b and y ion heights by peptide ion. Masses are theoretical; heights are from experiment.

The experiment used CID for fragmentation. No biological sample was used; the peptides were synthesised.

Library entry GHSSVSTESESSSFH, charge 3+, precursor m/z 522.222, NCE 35
156.0768, 5 "y1"
282.6243, 2 "y5²⁺"
303.1452, 7 "y2"
347.1456, 2 "y6²⁺"
390.1772, 49 "y3"
393.1748, 22 "b8²⁺"
436.6909, 29 "b9²⁺"
455.1829, 7 "y8²⁺"
468.2201, 10 "b5"
477.2092, 39 "y4"
501.2122, 100 "b10²⁺"
505.7067, 7 "y9²⁺"
544.7281, 44 "b11²⁺"
555.2521, 7 "b6"
564.2413, 80 "y5"
588.2442, 27 "b12²⁺"
598.7570, 2 "y11²⁺"
631.7602, 5 "b13²⁺"
656.2998, 10 "b7"
693.2839, 24 "y6"
705.2944, 7 "b14²⁺"
780.3159, 29 "y7"
785.3424, 27 "b8"
872.3745, 5 "b9"

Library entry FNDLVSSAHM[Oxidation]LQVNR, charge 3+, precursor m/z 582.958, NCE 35
262.1186, 12 "b2"
289.1619, 3 "y2"
377.1456, 19 "b3"
388.2303, 5 "y3"
457.2373, 8 "y7²⁺"
490.2296, 11 "b4"
492.7558, 10 "y8²⁺"
516.2889, 6 "y4"
536.2719, 13 "y9²⁺"
559.7504, 2 "b10²⁺"
589.2980, 2 "b5"
629.3729, 88 "y5"
676.3301, 2 "b6"
685.8641, 34 "y12²⁺"
743.3776, 100 "y13²⁺"
776.4083, 5 "y6"
800.3990, 20 "y14²⁺"
913.4672, 1 "y7"
984.5043, 2 "y8"

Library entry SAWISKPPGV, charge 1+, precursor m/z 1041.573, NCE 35
345.1557, 75 "b3"
369.2133, 88 "y4"
458.2398, 83 "b4"
497.3082, 19 "y5"
545.2719, 100 "b5"
584.3402, 14 "y6"
673.3668, 50 "b6"
697.4243, 13 "y7"
770.4196, 25 "b7"
867.4723, 1 "b8"
883.5036, 12 "y8"
924.4938, 17 "b9"
954.5407, 2 "y9"